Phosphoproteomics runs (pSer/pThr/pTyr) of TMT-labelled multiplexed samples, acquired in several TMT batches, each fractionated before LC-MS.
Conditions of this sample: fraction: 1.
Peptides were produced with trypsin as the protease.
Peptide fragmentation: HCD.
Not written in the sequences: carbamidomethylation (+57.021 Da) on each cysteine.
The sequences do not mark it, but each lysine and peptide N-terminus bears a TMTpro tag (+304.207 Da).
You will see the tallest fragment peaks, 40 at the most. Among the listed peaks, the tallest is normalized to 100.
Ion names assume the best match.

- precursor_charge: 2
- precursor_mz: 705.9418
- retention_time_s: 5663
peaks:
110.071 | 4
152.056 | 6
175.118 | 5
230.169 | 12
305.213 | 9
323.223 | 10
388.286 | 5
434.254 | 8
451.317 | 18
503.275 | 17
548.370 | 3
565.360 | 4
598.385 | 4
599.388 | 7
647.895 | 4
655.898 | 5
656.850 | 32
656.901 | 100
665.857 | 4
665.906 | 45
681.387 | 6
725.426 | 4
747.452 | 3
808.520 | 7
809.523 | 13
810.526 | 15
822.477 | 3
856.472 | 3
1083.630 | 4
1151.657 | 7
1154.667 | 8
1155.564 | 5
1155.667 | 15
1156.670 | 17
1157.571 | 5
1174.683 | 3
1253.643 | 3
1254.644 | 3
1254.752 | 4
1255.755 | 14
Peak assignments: 451.317 [y1], 565.360 [y2], 434.254 [b1], 747.452 [b4], 305.213 [intact tag]
Hits: {"ELSLVNK": 0.90}
PTMs: only the fixed ones | Calculated monoisotopic mass: 1409.8739 Da | Precursor error: -3.4 ppm | Bonds covered: 4 of 6 | Observed mass: 1409.869 Da | Residues whose order the peaks leave open: L2-L4